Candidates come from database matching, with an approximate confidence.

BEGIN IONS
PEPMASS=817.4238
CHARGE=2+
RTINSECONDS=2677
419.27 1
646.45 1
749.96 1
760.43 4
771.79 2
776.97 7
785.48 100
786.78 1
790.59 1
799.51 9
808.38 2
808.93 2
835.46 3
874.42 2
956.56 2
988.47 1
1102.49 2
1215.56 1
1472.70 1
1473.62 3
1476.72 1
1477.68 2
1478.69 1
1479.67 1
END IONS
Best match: (+304.21)-NINNPVGM(+15.99)GGGQR (90%)
Chemical formula: C60[13C]7H113N21[15N]2O22S; Monoisotopic mass: 1632.8327 Da; Error: +0.2 ppm; Share of listed intensity explained: 8%; Cleavages seen: 3 of 12; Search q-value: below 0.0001; Measured neutral mass: 1632.833 Da; Order not fixed by the main ion series: I2-N4, P5-V6, G7-R13
Interpreted peaks:
| m/z | ion |
|---|---|
| 419.27 | b1+ |
| 760.43 | b4+ |
| 808.38 | precursor-H2O++ |
| 874.42 | y9+ |
| 956.56 | b6+ |

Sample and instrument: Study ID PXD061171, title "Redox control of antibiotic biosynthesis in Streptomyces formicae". Species: Streptomyces formicae. Digestion was done with trypsin. MS/MS on Orbitrap Eclipse, fragmentation by CID. MS2 resolution: low (0.5 m/z tolerance).